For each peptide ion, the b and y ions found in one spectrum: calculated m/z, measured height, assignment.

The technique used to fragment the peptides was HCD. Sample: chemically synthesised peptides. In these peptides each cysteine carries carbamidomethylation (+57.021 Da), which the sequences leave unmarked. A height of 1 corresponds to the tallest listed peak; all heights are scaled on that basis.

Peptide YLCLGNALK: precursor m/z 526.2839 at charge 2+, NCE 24
147.113:0.030 [y1]
260.197:0.020 [y2]
277.155:0.310 [b2]
388.210:0.170 [y7++]
437.185:0.170 [b3]
444.752:0.070 [y8++]
502.298:0.210 [y5]
550.269:0.020 [b4]
615.382:0.230 [y6]
775.413:1.000 [y7]
888.497:0.090 [y8]

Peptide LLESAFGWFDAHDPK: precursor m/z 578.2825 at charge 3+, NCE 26
147.113:0.050 [y1]
227.175:0.400 [b2]
244.166:1.000 [y2]
356.218:0.040 [b3]
359.193:0.050 [y3]
496.251:0.040 [y4]
514.287:0.020 [b5]
536.746:0.040 [y9++]
567.289:0.070 [y5]
610.280:0.140 [y10++]
645.799:0.060 [y11++]
682.315:0.080 [y6]
689.315:0.290 [y12++]
718.377:0.010 [b7]
745.341:0.200 [b13++]
753.836:0.820 [y13++]
810.378:0.240 [y14++]
829.384:0.180 [y7]
1015.463:0.070 [y8]
1072.485:0.220 [y9]
1219.553:0.060 [y10]
1377.622:0.040 [y12]

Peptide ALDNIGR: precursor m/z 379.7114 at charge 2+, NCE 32
175.119:0.160 [y1]
185.128:0.150 [b2]
232.140:0.150 [y2]
300.155:0.020 [b3]
345.224:0.090 [y3]
459.267:0.440 [y4]
574.294:1.000 [y5]
687.378:0.080 [y6]